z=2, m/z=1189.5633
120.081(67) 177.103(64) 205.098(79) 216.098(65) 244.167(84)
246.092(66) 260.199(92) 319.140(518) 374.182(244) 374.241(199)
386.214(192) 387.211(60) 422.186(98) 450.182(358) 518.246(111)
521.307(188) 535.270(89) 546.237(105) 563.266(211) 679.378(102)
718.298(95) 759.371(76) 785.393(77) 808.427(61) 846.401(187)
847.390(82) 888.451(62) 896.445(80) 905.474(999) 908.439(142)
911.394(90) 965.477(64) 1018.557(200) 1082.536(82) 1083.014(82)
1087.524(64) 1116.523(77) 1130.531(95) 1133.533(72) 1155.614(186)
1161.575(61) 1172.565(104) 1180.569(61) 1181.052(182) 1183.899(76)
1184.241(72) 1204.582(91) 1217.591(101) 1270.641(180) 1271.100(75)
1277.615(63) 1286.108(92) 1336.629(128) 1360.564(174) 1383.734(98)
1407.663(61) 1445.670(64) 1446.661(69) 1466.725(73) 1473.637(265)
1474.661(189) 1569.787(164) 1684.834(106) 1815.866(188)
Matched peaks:
y2	260.199
y3	374.241
y4	521.307
y6	679.378
y7	808.427
y8	905.474
y9	1018.557
y10	1155.614
y11	1270.641
y12	1383.734
y14	1569.787
y14(2+)	785.393
y15	1684.834
y16	1815.866
y16(2+)	908.439
y19(2+)	1087.524
b2	205.098
b3	319.140
b4	450.182
b5	563.266
b12	1360.564
b13	1473.637
b20(2+)	1116.523
y8-NH3	888.451
b5-NH3	546.237
a2	177.103
a4	422.186
a5	535.270
precursor-H2O(2+)	1180.569
precursor-NH3(2+)	1181.052
internal NM	246.092
F immonium	120.081
Sequence: GFNMIMDGELDHLPESAFNLK [0.99]
Modifications: none; Elemental formula: C105H160N26O33S2; Calculated mass: 2377.1083 Da; Mass error: +1.6 ppm; Intensity explained: 64%; From protein: ATP synthase subunit beta (atpD, F0RER9); Position in protein: 465-485; Species: Cellulophaga lytica; Observed mass: 2377.112 Da; Order not fixed by the main ion series: G1-F2, G8-E9, S16-A17

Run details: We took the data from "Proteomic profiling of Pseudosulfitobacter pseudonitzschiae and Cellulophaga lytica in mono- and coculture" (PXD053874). Species in the dataset: Cellulophaga lytica and Pseudosulfitobacter pseudonitzschiae. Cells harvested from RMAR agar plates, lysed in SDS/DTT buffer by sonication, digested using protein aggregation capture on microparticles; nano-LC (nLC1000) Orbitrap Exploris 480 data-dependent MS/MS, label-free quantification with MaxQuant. Experimental condition: material: cells from agar colonies; medium: RMAR agar (1.2% agar). Cleaved with trypsin. Which instrument and fragmentation? Orbitrap Exploris 480 and HCD.